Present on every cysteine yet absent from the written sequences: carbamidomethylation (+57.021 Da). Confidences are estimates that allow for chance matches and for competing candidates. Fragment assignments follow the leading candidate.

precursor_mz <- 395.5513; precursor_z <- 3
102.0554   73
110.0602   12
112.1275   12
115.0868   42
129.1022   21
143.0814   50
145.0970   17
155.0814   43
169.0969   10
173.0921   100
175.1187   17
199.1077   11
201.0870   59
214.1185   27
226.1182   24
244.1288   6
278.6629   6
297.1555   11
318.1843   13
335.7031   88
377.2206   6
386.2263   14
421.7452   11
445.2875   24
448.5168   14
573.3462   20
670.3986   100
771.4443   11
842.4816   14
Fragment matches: 670.3986 is y6; 173.0921 is a2; 335.7031 is y6++; 102.0554 is imm E; 201.0870 is b2; 143.0814 is internal AA; 115.0868 is internal AA-CO; 214.1185 is internal AAA; 445.2875 is y4; 226.1182 is internal PQ; 573.3462 is y5; 175.1187 is y1; 386.2263 is y7++; 842.4816 is y8; 297.1555 is internal PQA; 421.7452 is y8++; 771.4443 is y7; 199.1077 is internal TP; 244.1288 is a3; 278.6629 is y5-NH3++; 377.2206 is y7-H2O++
Putative peptide: AEAAATPQAKAR
Probability correct: 0.99
PTMs: none; Share of listed intensity explained: 83%; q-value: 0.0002; Protein: Photosystem I reaction center subunit III (psaF, P31083); Taxon: Synechococcus sp.

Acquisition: The sample comes from Synechococcus elongatus PCC 7942 = FACHB-805. Experimental condition: strain: PCC 7942; material: isolated thylakoid membranes; genotype: wild type; medium: BG11; treatment: growth light (40 µmol photons m-2 s-1); time: 14 days. Digestion was done with trypsin. The data come from Q Exactive.